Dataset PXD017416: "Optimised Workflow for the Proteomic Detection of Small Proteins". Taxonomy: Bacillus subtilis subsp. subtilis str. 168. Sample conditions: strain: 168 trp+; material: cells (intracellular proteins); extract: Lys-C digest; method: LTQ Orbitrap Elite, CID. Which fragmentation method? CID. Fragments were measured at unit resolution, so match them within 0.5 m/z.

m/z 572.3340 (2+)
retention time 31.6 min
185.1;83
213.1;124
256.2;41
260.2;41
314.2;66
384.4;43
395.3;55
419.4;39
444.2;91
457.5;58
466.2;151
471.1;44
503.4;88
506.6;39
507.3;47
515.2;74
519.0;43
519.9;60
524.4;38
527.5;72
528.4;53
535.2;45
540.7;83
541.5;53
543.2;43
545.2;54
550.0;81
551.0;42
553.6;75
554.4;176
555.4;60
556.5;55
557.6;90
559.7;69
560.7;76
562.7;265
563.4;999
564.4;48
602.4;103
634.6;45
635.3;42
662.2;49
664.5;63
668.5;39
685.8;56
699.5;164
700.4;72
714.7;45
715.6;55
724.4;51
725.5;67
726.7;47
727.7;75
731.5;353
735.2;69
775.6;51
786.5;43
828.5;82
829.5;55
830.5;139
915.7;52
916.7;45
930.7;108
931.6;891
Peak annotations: a2 at 185.1, b2 at 213.1, y2 at 260.2, b3 at 314.2, b4-H2O at 395.3, y8(2+) at 466.2, y4 at 503.4, b5-H2O at 524.4, p-H2O(2+) at 563.4, y5 at 602.4, y6 at 731.5, y7 at 830.5, y8 at 931.6
Interpretation: LVTVQ(deam)VNELK (confidence 90%); LVTVQVN(deam)ELK (confidence 5%)
Error: -1.1 ppm
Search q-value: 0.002
Measured neutral mass: 1142.653 Da